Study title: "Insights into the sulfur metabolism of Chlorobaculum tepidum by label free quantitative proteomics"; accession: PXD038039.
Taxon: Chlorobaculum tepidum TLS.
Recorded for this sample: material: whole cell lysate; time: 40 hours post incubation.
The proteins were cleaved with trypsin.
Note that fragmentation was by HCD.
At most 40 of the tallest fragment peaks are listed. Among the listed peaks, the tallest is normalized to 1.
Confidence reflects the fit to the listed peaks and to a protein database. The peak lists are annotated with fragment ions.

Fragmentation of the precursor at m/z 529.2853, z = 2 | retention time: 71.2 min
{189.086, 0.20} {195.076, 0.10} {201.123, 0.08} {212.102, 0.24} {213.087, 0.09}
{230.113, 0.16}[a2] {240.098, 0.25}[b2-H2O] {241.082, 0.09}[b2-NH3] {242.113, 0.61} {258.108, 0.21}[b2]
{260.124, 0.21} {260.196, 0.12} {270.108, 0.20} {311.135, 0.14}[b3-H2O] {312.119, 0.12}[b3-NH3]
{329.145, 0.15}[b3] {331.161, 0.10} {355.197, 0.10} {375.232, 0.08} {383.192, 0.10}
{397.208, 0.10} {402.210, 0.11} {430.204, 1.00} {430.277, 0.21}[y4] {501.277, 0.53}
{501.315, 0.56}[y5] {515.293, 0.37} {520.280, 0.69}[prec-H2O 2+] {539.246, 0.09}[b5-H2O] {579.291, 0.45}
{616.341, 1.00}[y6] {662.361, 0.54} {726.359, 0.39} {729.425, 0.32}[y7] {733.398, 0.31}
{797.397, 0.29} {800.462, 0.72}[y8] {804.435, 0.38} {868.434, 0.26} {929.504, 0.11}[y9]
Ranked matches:
  QEAIDAAIAR	99%
Monoisotopic mass: 1056.5564 Da | Error: -0.3 ppm | Bonds covered: 6 of 9 | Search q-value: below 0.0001 | Taxon: Chlorobaculum tepidum
Apparently also in the isolation window: STAAFGM(+15.99)LSR, charge 2, m/z 528.76; its peaks: 189.086 is b2, 260.124 is b3, 331.161 is b4, 375.232 is y3, 579.291 is y5, 726.359 is y6, 797.397 is y7, 868.434 is y8